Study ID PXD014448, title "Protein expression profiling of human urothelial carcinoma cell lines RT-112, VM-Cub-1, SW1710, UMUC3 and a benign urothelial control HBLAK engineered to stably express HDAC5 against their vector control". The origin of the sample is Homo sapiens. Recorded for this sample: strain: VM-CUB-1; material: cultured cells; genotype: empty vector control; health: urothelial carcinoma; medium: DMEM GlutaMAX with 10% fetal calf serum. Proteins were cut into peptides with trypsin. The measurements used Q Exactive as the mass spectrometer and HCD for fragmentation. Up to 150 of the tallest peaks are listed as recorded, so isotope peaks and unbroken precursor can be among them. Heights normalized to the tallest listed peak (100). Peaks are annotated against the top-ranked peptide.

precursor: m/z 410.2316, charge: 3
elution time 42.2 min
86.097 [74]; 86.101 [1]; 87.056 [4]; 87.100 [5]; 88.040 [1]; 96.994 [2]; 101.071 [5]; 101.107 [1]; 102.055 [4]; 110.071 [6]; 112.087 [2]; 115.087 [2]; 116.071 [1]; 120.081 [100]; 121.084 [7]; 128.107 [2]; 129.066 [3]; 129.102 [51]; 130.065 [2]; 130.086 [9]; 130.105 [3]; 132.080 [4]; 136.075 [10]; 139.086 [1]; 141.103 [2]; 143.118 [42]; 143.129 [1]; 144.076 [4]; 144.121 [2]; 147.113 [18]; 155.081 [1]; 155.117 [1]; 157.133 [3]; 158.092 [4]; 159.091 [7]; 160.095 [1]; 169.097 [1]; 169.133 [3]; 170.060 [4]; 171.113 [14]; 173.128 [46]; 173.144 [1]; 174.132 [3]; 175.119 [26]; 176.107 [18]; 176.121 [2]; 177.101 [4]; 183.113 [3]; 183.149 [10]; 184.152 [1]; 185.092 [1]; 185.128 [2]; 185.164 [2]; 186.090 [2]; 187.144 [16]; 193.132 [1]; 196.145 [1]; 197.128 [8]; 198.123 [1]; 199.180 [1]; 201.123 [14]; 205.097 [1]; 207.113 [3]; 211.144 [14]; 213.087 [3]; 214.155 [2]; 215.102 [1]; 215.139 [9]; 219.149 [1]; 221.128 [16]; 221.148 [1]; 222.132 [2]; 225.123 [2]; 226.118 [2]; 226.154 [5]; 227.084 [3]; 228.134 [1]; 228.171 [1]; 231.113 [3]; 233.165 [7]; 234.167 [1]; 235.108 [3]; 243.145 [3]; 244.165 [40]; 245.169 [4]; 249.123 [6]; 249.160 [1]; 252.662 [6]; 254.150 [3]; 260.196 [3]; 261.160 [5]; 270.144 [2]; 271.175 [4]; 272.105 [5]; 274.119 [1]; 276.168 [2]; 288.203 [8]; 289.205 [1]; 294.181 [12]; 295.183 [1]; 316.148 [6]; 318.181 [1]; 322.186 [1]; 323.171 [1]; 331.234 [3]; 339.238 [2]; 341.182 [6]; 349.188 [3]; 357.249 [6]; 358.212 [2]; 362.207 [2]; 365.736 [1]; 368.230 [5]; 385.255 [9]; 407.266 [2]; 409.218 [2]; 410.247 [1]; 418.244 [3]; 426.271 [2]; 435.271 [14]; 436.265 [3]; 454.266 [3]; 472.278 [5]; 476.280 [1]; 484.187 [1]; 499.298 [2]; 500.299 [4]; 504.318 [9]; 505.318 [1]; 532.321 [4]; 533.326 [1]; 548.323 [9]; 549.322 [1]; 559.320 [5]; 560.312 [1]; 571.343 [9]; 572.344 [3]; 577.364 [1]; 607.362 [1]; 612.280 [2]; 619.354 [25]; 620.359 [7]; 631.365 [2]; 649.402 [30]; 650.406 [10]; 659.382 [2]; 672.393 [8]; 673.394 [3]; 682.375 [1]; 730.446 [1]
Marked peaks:
* 147.11 = y1 +K
* 294.18 = y2 +F
* 407.27 = y3 +L
* 504.32 = y4 +P
* 252.66 = y4^2+
* 272.11 = b2 +C(pyrocam)K
* 484.19 = b4 +PD
* 612.28 = b5 +K
* 129.10 = y1-H2O
* 130.09 = y1-NH3
* 276.17 = y2-H2O
* 339.24 = internal-KLP
* 341.18 = internal-KPD
* 358.21 = internal-PLF
* 454.27 = internal-PDKL
* 86.10 = imm. L/I
* 88.04 = imm. D
* 101.11 = imm. K
* 120.08 = imm. F
* 87.10 = imm. L/I M+1
* 121.08 = imm. F M+1
* 130.11 = y1-H2O M+1
* 295.18 = y2 M+1
* 505.32 = y4 M+1
What it could be:
  C(pyrocam)KPDKLPLFK (0.45)